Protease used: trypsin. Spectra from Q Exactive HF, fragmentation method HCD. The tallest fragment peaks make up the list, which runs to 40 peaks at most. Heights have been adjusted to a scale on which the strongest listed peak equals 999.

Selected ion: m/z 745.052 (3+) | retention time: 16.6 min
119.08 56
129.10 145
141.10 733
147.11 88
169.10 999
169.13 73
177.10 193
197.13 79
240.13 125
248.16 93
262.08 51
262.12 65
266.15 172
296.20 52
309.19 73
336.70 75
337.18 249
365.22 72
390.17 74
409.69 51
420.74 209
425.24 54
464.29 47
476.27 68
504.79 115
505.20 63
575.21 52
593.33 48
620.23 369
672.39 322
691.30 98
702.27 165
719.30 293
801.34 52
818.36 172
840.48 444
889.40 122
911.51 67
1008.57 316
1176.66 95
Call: [+57.0215]-FGQDDVVAPAPAPAPAPVVETK [moderate]
Observed mass: 2232.134 Da
Peak annotations: y1 147.11, y2 248.16, y4 476.27, y6 672.39, y6++ 336.70, y8 840.48, y8++ 420.74, y9 911.51, y10 1008.57, y10++ 504.79, y12 1176.66, b2 262.12, b3 390.17, b4 505.20, b5 620.23, b6 719.30, b7 818.36, b8 889.40, y1-H2O 129.10, b6-NH3 702.27, b7-NH3 801.34, a1 177.10, a6 691.30, int. AP-CO 141.10, int. AP 169.10, int. PV-CO 169.13, int. PV 197.13, int. APA 240.13, int. PAP 266.15, int. PVV 296.20, int. APAP 337.18, int. PAPV 365.22, int. PVVE 425.24, int. PAPVV 464.29, int. PAPVVE 593.33